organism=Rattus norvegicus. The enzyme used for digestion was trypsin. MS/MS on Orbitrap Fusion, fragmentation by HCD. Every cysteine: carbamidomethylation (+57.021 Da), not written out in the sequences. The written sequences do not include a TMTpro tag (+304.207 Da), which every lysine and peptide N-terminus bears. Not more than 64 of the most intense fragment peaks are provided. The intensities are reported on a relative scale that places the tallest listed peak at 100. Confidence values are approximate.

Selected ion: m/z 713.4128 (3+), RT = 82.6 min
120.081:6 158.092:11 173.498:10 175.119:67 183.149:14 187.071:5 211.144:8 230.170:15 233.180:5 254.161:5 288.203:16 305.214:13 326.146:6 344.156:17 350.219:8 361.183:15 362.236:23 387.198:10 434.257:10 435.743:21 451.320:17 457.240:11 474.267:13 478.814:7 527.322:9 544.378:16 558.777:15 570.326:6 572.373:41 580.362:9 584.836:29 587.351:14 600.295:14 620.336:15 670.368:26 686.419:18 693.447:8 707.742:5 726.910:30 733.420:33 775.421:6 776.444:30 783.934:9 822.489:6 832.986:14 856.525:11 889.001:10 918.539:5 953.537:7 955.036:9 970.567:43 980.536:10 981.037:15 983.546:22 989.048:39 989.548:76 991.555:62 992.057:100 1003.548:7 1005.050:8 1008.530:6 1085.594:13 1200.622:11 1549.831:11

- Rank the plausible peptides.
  {"GPLPLRDDNGIVLLGER": 0.99}

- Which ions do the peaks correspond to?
  - y1-17, 158.09
- y1, 175.12
- internal PL-28, 183.15
- internal GE, 187.07
- internal PL, 211.14
- intact tag, 305.21
- y3-17, 344.16
- y3, 361.18
- b1, 362.24
- y4-17, 457.24
- y4, 474.27
- b7^2, 527.32
- a3, 544.38
- y5-17, 570.33
- b3, 572.37
- b8^2, 584.84
- y5, 587.35
- b10^2, 670.37
- y6, 686.42
- precursor-17^3, 707.74
- b11^2, 726.91
- y14-17^2, 775.42
- b12^2, 776.44
- y14^2, 783.93
- b13^2, 832.99
- y8, 856.53
- y16^2, 889.00
- y9-17, 953.54
- y9, 970.57
- y10, 1085.59
- y11, 1200.62
- y14-17, 1549.83